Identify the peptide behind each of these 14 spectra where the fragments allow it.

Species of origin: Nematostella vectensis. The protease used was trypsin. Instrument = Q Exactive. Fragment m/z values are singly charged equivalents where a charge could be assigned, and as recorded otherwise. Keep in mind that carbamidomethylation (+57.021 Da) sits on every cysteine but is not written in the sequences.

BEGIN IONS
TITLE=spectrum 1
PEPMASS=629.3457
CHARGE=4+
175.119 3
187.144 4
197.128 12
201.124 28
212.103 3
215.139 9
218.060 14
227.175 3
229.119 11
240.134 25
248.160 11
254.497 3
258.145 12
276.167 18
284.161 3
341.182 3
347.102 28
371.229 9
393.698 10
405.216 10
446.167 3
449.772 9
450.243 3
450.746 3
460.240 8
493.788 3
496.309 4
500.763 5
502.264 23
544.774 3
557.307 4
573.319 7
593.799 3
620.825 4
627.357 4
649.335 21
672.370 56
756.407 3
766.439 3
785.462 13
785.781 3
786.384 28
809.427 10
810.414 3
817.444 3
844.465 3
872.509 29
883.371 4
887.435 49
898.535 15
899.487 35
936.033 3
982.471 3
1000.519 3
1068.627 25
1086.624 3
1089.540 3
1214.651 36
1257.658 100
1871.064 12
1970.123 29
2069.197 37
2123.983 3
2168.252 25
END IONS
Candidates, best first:
  CGEVVVNGRPVGIVGVLHPDVVSR (highly likely)
Share of listed intensity explained: 28%
Protein match: Phenylalanine--tRNA ligase beta subunit (NEMVEDRAFT_v1g188942, A7SEN4)
Protein's organism: Nematostella vectensis
Residues whose order the peaks leave open: C1-G2, N7-L17, P19-S23
Assigned peaks: 175.119 (y1); 672.370 (y6); 809.427 (y7); 405.216 (y7^2); 1871.064 (y18); 936.033 (y18^2); 1970.123 (y19); 2069.197 (y20); 2168.252 (y21); 766.439 (y22^3); 218.060 (b2); 347.102 (b3); 446.167 (b4); 557.307 (y5-H2O); 844.465 (b17-H2O^2)

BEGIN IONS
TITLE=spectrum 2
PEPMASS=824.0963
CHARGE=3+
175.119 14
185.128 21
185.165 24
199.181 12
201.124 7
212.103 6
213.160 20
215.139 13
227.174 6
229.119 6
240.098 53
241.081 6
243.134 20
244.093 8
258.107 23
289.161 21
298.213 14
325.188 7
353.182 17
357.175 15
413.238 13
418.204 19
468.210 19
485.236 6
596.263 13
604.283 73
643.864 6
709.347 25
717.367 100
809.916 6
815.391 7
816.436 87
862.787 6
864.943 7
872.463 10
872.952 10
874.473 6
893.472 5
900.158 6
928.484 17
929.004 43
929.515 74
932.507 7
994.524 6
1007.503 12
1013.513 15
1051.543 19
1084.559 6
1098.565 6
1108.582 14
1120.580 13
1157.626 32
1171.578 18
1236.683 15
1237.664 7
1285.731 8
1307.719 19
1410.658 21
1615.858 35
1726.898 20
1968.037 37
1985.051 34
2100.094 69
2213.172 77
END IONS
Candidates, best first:
  EQLDQLQSGWKDLLVLWENR (almost certain)
Share of listed intensity explained: 77%
Protein match: Spectrin beta chain (NEMVEDRAFT_v1g165235, A7S1C0)
Protein's organism: Nematostella vectensis
Residues whose order the peaks leave open: E1-Q2, S8-W10, D12-L13
Assigned peaks: 175.119 (y1); 289.161 (y2); 418.204 (y3); 604.283 (y4); 717.367 (y5); 816.436 (y6); 929.515 (y7); 1157.626 (y9); 1285.731 (y10); 1615.858 (y13); 872.463 (y14^2); 929.004 (y15^2); 1985.051 (y16); 2100.094 (y17); 2213.172 (y18); 258.107 (b2); 1726.898 (y14-NH3); 1968.037 (y16-NH3); 1098.565 (y18-NH3^2); 240.098 (b2-H2O); 241.081 (b2-NH3); 353.182 (b3-H2O); 468.210 (b4-H2O); 596.263 (b5-H2O); 709.347 (b6-H2O); 1410.658 (b12-H2O); 185.165 (internal LV-CO); 199.181 (internal LL-CO); 201.124 (internal LD-CO); 213.160 (internal LV); 227.174 (internal LL); 229.119 (internal LD); 244.093 (internal DQ); 357.175 (internal QLD); 485.236 (internal QLDQ)

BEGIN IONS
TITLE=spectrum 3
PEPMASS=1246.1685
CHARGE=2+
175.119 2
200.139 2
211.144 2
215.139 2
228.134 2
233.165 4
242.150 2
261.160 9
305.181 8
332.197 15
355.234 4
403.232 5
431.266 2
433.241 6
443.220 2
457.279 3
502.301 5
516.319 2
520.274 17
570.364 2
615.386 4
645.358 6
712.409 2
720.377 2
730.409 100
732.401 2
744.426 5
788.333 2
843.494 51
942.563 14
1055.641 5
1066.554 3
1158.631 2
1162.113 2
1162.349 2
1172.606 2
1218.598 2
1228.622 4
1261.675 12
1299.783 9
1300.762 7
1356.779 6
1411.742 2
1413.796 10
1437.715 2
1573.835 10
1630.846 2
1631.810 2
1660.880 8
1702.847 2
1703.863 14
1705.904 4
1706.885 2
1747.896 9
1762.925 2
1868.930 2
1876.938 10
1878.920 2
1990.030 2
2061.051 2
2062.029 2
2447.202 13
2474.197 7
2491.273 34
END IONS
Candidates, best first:
  FLAVALESSCGGPFLVLPLSQTGK (almost certain)
Share of listed intensity explained: 68%
Protein match: Coronin (NEMVEDRAFT_v1g206544, A7S473)
Protein's organism: Nematostella vectensis
Residues whose order the peaks leave open: F1-L2, P13-F14, P18-L19, T22-K24
Assigned peaks: 305.181 (y3); 433.241 (y4); 520.274 (y5); 730.409 (y7); 843.494 (y8); 942.563 (y9); 1055.641 (y10); 1299.783 (y12); 1356.779 (y13); 1413.796 (y14); 1573.835 (y15); 1660.880 (y16); 1747.896 (y17); 1876.938 (y18); 1990.030 (y19); 2061.051 (y20); 261.160 (b2); 332.197 (b3); 431.266 (b4); 502.301 (b5); 615.386 (b6); 744.426 (b7); 712.409 (y7-H2O); 1630.846 (b16-H2O); 233.165 (a2); 211.144 (internal LP); 242.150 (internal AVA); 355.234 (internal LAVA); 457.279 (internal PFLV); 570.364 (internal PFLVL)

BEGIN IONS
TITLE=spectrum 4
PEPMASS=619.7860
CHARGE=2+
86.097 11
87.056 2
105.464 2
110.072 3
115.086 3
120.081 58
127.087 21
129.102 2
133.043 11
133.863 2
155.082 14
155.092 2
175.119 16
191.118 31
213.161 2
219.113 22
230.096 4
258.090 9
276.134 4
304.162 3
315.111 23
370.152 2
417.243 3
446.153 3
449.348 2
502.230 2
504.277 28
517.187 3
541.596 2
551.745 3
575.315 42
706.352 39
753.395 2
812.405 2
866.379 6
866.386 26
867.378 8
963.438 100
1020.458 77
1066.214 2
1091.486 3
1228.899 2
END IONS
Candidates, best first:
  FAGPCMASIER (almost certain)
Share of listed intensity explained: 91%
Protein match: BPTI/Kunitz inhibitor domain-containing protein (NEMVEDRAFT_v1g114134, A7SDB9)
Protein's organism: Nematostella vectensis
Residues whose order the peaks leave open: none
Assigned peaks: 175.119 (y1); 304.162 (y2); 417.243 (y3); 504.277 (y4); 575.315 (y5); 706.352 (y6); 866.386 (y7); 963.438 (y8); 1020.458 (y9); 1091.486 (y10); 219.113 (b2); 276.134 (b3); 191.118 (a2); 127.087 (internal GP-CO); 155.082 (internal GP); 230.096 (internal PC-CO); 258.090 (internal PC); 315.111 (internal GPC); 446.153 (internal GPCM); 86.097 (immonium L/I); 120.081 (immonium F); 133.043 (immonium C(cam))

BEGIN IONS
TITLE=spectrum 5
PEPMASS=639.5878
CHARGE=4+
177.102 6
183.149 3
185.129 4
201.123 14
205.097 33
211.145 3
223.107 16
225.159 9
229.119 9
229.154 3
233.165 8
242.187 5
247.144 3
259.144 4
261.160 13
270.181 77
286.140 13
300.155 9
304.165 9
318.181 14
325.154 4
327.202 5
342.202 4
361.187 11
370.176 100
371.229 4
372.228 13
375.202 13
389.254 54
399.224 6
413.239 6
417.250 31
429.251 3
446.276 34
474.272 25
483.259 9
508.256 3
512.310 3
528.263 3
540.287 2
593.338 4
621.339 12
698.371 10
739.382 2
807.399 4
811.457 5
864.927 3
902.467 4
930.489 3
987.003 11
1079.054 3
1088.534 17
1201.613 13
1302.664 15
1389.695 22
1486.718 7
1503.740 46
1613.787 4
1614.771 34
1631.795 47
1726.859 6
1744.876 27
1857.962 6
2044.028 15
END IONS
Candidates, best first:
  AVDILADIIQNSTLGEAEIERER (almost certain)
Share of listed intensity explained: 39%
Protein match: Mitochondrial-processing peptidase subunit beta (NEMVEDRAFT_v1g168160, A7S9Y6)
Protein's organism: Nematostella vectensis
Residues whose order the peaks leave open: A1-D3, G15-E16, A17-R21, E22-R23
Assigned peaks: 304.165 (y2); 902.467 (y7); 1088.534 (y9); 1201.613 (y10); 1302.664 (y11); 1389.695 (y12); 1503.740 (y13); 1631.795 (y14); 1744.876 (y15); 1857.962 (y16); 987.003 (y17^2); 2044.028 (y18); 1079.054 (y19^2); 286.140 (b3); 399.224 (b4); 512.310 (b5); 698.371 (b7); 811.457 (b8); 1486.718 (y13-NH3); 1613.787 (y14-H2O); 1614.771 (y14-NH3); 807.399 (y14-H2O^2); 1726.859 (y15-H2O); 371.229 (a4); 300.155 (internal LAD); 342.202 (internal DIL); 413.239 (internal DILA)

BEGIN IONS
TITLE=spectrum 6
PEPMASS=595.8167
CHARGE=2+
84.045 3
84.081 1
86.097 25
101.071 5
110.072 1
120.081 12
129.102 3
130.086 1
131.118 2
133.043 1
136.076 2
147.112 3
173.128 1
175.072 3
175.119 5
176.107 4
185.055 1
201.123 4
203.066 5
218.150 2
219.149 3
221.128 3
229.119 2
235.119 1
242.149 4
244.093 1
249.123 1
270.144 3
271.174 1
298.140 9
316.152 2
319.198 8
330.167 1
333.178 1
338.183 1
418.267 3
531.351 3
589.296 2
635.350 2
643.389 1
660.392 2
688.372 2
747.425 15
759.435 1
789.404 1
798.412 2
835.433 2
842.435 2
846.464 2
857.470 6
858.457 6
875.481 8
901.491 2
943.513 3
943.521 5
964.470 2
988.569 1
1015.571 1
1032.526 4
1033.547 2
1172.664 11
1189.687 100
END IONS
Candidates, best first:
  DSLQSEIVTAK (almost certain)
Share of listed intensity explained: 38%
Protein match: Adenylyl cyclase-associated protein (NEMVEDRAFT_v1g161560, A7RQH5)
Protein's organism: Nematostella vectensis
Residues whose order the peaks leave open: D1-S2
Assigned peaks: 147.112 (y1); 218.150 (y2); 319.198 (y3); 418.267 (y4); 531.351 (y5); 660.392 (y6); 747.425 (y7); 875.481 (y8); 988.569 (y9); 203.066 (b2); 316.152 (b3); 129.102 (y1-H2O); 130.086 (y1-NH3); 201.123 (y2-NH3); 857.470 (y8-H2O); 858.457 (y8-NH3); 185.055 (b2-H2O); 298.140 (b3-H2O); 175.072 (a2); 330.167 (internal SEI); 84.045 (immonium E-H2O); 84.081 (immonium K-NH3); 86.097 (immonium L/I); 101.071 (immonium Q)

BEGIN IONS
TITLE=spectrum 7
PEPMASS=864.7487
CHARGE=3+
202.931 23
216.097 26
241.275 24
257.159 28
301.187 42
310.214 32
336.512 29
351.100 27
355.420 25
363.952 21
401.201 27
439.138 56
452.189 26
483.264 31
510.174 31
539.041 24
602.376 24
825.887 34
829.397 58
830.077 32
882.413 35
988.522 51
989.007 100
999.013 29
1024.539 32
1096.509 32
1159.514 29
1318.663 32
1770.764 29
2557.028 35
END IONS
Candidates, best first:
  ATLDWLEHNQSAEKEEIDAHQK (about even)
Assigned peaks: 483.264 (y4); 882.413 (y15^2); 1096.509 (y18^2); 401.201 (b4); 829.397 (b7); 257.159 (y2-H2O)

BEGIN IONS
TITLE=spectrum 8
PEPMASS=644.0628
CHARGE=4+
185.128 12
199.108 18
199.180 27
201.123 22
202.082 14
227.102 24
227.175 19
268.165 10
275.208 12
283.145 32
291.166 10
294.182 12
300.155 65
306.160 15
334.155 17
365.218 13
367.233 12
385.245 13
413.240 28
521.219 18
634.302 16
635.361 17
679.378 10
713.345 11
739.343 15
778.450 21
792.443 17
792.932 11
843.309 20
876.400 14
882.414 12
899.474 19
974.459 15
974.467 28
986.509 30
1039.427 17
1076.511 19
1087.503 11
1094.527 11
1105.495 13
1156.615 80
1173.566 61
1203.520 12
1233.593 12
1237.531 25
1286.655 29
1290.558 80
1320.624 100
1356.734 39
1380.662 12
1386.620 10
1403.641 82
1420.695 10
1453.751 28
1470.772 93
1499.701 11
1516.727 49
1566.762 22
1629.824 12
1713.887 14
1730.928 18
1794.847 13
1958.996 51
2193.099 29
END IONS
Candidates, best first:
  FYDSNTDFINSIGLSHEMNLKK (highly likely)
Share of listed intensity explained: 26%
Protein match: Eukaryotic translation initiation factor 3 subunit M (v1g192238, A7SPX9)
Protein's organism: Nematostella vectensis
Residues whose order the peaks leave open: F1-D7, G13-L14, H16-L20
Assigned peaks: 275.208 (y2); 899.474 (y7); 986.509 (y8); 1156.615 (y10); 635.361 (y11^2); 1356.734 (y12); 1470.772 (y13); 792.443 (y14^2); 1730.928 (y15); 843.309 (b7); 1453.751 (y13-NH3); 1713.887 (y15-NH3); 283.145 (a2)

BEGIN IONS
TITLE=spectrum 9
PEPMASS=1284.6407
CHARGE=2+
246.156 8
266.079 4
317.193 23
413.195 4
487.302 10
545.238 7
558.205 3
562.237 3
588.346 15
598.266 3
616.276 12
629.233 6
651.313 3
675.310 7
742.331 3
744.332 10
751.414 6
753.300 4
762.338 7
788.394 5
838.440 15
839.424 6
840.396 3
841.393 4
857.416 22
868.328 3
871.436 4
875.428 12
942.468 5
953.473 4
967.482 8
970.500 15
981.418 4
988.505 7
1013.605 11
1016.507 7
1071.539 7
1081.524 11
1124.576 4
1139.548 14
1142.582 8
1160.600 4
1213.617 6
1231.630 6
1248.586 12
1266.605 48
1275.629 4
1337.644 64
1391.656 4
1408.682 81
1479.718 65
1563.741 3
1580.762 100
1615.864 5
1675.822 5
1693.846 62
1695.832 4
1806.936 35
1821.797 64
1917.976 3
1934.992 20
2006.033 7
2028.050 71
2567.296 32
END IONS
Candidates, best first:
  TVGSSMAQLLTAAAQGNESYTGIAAR (almost certain)
Share of listed intensity explained: 72%
Protein match: Talin (NEMVEDRAFT_v1g159935, A7RL15)
Protein's organism: Nematostella vectensis
Residues whose order the peaks leave open: T1-M6, Q15-G16, G22-I23, A25-R26
Assigned peaks: 246.156 (y2); 317.193 (y3); 487.302 (y5); 588.346 (y6); 751.414 (y7); 838.440 (y8); 967.482 (y9); 1081.524 (y10); 1266.605 (y12); 1337.644 (y13); 1408.682 (y14); 1479.718 (y15); 1580.762 (y16); 1693.846 (y17); 1806.936 (y18); 1934.992 (y19); 2006.033 (y20); 762.338 (b8); 875.428 (b9); 988.505 (b10); 1160.600 (b12); 1231.630 (b13); 1248.586 (y12-H2O); 1391.656 (y14-NH3); 1563.741 (y16-NH3); 1675.822 (y17-H2O); 1917.976 (y19-NH3); 545.238 (b6-H2O); 616.276 (b7-H2O); 744.332 (b8-H2O); 857.416 (b9-H2O); 970.500 (b10-H2O); 1071.539 (b11-H2O); 1142.582 (b12-H2O); 1213.617 (b13-H2O); 1275.629 (precursor-H2O^2)

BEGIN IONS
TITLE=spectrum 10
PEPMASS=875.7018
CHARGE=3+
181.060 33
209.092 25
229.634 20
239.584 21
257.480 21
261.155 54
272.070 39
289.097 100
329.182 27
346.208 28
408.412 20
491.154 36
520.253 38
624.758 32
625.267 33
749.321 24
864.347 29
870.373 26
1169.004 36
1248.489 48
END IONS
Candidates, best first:
  CQSDINECKKNPCQNGGDCVNK (highly likely)
Share of listed intensity explained: 52%
Protein match: EGF-like domain-containing protein (NEMVEDRAFT_v1g87929, A7RNQ6)
Protein's organism: Nematostella vectensis
Residues whose order the peaks leave open: C1-Q2, S3-D4, I5-N11, P12-N15, G16-D18, C19-V20, N21-K22
Assigned peaks: 261.155 (y2); 520.253 (y4); 749.321 (y7); 624.758 (y11^2); 1169.004 (y20^2); 289.097 (b2); 491.154 (b4); 272.070 (b2-NH3)

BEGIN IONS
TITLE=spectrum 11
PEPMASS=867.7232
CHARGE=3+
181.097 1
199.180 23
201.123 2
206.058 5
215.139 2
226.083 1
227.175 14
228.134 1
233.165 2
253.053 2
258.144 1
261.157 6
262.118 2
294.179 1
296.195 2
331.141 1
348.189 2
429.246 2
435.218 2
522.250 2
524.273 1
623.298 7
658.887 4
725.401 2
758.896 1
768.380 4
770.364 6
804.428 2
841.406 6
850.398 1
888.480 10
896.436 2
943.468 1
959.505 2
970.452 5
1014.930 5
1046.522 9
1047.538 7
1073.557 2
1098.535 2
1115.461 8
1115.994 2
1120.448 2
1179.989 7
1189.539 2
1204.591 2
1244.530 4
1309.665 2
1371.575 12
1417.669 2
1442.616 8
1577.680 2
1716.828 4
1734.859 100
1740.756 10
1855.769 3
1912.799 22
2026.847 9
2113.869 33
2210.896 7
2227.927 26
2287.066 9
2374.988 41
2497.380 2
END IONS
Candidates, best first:
  ILFNSNGDYCGFDKEAFTSSSGGK (almost certain)
Share of listed intensity explained: 53%
Protein match: Phosphoserine phosphatase (NEMVEDRAFT_v1g209120, A7SA51)
Protein's organism: Nematostella vectensis
Residues whose order the peaks leave open: G11-D13, G22-K24
Assigned peaks: 261.157 (y3); 348.189 (y4); 435.218 (y5); 522.250 (y6); 623.298 (y7); 770.364 (y8); 841.406 (y9); 970.452 (y10); 1098.535 (y11); 1417.669 (y14); 1577.680 (y15); 1740.756 (y16); 1855.769 (y17); 1912.799 (y18); 2026.847 (y19); 2113.869 (y20); 2227.927 (y21); 2374.988 (y22); 1244.530 (y23^2); 227.175 (b2); 2210.896 (y21-NH3); 1371.575 (b12-NH3); 199.180 (a2); 258.144 (internal KE); 262.118 (internal FN)

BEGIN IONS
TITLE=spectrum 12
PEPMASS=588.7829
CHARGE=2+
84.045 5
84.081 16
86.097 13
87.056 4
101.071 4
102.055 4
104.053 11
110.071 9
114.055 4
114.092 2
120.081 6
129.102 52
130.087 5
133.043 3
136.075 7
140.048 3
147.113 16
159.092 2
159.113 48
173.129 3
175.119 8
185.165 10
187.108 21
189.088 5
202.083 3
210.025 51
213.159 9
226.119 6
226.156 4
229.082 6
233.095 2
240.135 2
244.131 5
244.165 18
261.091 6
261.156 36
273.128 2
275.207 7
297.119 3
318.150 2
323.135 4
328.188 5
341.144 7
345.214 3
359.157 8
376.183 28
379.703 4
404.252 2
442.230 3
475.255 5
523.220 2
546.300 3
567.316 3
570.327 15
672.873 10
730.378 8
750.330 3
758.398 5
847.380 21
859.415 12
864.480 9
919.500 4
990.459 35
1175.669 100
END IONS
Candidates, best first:
  SVMEYYEKK (almost certain)
Share of listed intensity explained: 35%
Protein match: UspA domain-containing protein (NEMVEDRAFT_v1g240837, A7RUT2)
Protein's organism: Nematostella vectensis
Residues whose order the peaks leave open: S1-V2
Assigned peaks: 147.113 (y1); 275.207 (y2); 404.252 (y3); 567.316 (y4); 730.378 (y5); 859.415 (y6); 990.459 (y7); 187.108 (b2); 318.150 (b3); 129.102 (y1-H2O); 130.087 (y1-NH3); 159.113 (a2); 523.220 (internal VMEY); 84.045 (immonium E-H2O); 84.081 (immonium K-NH3); 102.055 (immonium E); 104.053 (immonium M); 136.075 (immonium Y)

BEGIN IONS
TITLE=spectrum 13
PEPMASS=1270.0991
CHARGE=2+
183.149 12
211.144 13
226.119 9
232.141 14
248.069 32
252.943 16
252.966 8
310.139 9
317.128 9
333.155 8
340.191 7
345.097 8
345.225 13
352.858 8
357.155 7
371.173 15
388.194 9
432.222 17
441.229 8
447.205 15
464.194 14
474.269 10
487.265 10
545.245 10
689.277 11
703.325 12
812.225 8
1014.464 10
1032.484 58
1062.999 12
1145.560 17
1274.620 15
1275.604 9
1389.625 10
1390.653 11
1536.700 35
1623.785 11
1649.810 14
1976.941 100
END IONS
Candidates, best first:
  VGMGAFPTELFDELGNQMQEIGR (highly likely)
Share of listed intensity explained: 53%
Protein match: Adenylosuccinate synthetase (NEMVEDRAFT_v1g247608, A7SV96)
Protein's organism: Nematostella vectensis
Residues whose order the peaks leave open: V1-F6, P7-E9, G15-Q19, G22-R23
Assigned peaks: 232.141 (y2); 345.225 (y3); 474.269 (y4); 1032.484 (y9); 1145.560 (y10); 1274.620 (y11); 1389.625 (y12); 1536.700 (y13); 1649.810 (y14); 1976.941 (y17); 1014.464 (y9-H2O); 545.245 (b6-H2O); 317.128 (internal GMGA); 703.325 (internal PTELFD)

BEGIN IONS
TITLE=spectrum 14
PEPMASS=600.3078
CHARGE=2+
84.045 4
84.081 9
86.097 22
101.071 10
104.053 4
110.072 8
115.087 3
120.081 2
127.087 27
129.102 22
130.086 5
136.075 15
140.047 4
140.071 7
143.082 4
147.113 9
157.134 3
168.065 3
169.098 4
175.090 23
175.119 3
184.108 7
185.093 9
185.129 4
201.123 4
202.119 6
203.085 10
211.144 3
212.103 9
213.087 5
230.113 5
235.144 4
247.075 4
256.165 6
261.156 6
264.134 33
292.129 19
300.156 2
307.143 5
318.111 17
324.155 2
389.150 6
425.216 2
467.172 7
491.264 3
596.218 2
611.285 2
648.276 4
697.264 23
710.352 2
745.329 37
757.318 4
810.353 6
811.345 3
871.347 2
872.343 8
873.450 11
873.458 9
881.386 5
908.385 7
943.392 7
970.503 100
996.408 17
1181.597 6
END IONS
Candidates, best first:
  QTPPEGVMVNK (almost certain)
Share of listed intensity explained: 34%
Protein match: Succinate--CoA ligase [GDP-forming] subunit beta, mitochondrial (NEMVEDRAFT_v1g163681, A7RX31)
Protein's organism: Nematostella vectensis
Residues whose order the peaks leave open: Q1-T2, P4-V7, M8-V9
Assigned peaks: 147.113 (y1); 261.156 (y2); 491.264 (y4); 873.450 (y8); 970.503 (y9); 230.113 (b2); 129.102 (y1-H2O); 130.086 (y1-NH3); 212.103 (b2-H2O); 213.087 (b2-NH3); 101.071 (a1); 202.119 (a2); 324.155 (internal PPE); 611.285 (internal PPEGVM); 84.045 (immonium E-H2O); 84.081 (immonium K-NH3); 104.053 (immonium M)